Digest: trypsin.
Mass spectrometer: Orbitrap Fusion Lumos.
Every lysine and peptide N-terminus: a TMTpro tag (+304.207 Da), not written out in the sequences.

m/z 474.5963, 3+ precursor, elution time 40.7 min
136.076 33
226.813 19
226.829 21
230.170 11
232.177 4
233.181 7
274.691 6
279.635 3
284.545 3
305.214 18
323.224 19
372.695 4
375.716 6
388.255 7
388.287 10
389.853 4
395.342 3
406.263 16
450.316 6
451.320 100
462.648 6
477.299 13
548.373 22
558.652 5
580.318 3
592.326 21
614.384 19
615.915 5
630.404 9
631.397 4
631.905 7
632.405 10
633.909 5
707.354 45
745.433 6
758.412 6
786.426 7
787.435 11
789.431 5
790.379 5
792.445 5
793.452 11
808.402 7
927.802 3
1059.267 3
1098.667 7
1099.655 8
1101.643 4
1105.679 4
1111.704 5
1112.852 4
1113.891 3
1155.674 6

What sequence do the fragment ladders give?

With a charge of 3+, the precursor at m/z 474.5963 amounts to 1420.767 Da as a neutral molecule.

Series: b; read from: N-terminus; start: a proton (1.007):
b1 406.263: +405.256 = T with the terminal +304.21
b2 477.299: +71.036 = A
b3 592.326: +115.027 = D
b4 707.354: +115.028 = D
b5 808.402: +101.048 = T
Last b ion to whole peptide (MH+, less water): 595.36 = maybe K(+304.21) + Y; order not shown

That gives TADDT[595.36]; these steps do not settle the rest.

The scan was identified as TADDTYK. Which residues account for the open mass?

595.36: YK[TMTpro], 595.365 by calculation
Peptide mass: 1420.770 Da (calculated).

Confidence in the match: 0.98
Peak annotations: 451.320 y1 +K; 614.384 y2 +Y; 406.263 b1 +T; 477.299 b2 +A; 592.326 b3 +D; 707.354 b4 +D; 808.402 b5 +T; 136.076 Imm-Y; 305.214 cleaved tag